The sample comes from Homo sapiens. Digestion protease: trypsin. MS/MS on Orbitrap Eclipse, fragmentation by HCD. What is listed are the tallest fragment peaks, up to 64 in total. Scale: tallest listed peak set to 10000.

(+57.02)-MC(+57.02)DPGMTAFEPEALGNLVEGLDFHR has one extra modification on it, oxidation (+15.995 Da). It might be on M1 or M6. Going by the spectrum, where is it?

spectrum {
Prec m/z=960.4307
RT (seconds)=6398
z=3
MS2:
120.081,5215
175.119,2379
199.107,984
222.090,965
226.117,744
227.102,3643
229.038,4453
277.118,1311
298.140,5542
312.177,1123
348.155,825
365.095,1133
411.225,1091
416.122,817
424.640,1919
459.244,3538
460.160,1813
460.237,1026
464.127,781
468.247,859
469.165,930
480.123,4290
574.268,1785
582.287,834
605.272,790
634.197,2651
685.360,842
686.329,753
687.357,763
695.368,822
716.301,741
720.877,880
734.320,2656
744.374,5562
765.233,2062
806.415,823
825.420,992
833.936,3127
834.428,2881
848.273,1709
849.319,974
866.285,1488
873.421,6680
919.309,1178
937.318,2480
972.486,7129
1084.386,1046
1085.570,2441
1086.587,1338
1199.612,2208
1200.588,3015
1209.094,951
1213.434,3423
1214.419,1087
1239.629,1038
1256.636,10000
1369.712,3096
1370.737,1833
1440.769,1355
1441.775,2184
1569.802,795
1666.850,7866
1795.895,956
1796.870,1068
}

The site of modification is M1; the peptide is (+57.02)-M(+15.99)C(+57.02)DPGMTAFEPEALGNLVEGLDFHR. Supporting ion data: b(3) at 480.123, b(5) at 634.197 and y(22)^2 at 1200.588. Fit: M1, not M6.

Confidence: 90%
Annotated peaks:
ion	m/z
immonium F	120.08
y(1)	175.12
int. EP-CO	199.11
int. EP	227.10
int. FE	277.12
int. PEA	298.14
y(2)	312.18
int. AFE	348.16
b(2)	365.10
int. PEAL	411.23
b(3)-CH4SO	416.12
y(3)	459.24
int. PEALG	468.25
b(3)	480.12
y(4)	574.27
int. PEALGN	582.29
int. PGMTAF	605.27
b(5)	634.20
y(12)^2	685.36
y(5)	687.36
y(13)^2	720.88
y(6)	744.37
b(6)	765.23
y(15)-NH3^2	825.42
y(15)^2	833.94
b(7)-H2O	848.27
b(7)	866.29
y(7)	873.42
b(8)-H2O	919.31
b(8)	937.32
y(8)	972.49
b(9)	1084.39
y(9)	1085.57
y(10)	1199.61
y(22)^2	1200.59
b(10)	1213.43
y(11)	1256.64
y(12)	1369.71
y(13)	1440.77
y(13) 13C	1441.78
y(14)	1569.80
y(15)	1666.85
y(16)	1795.90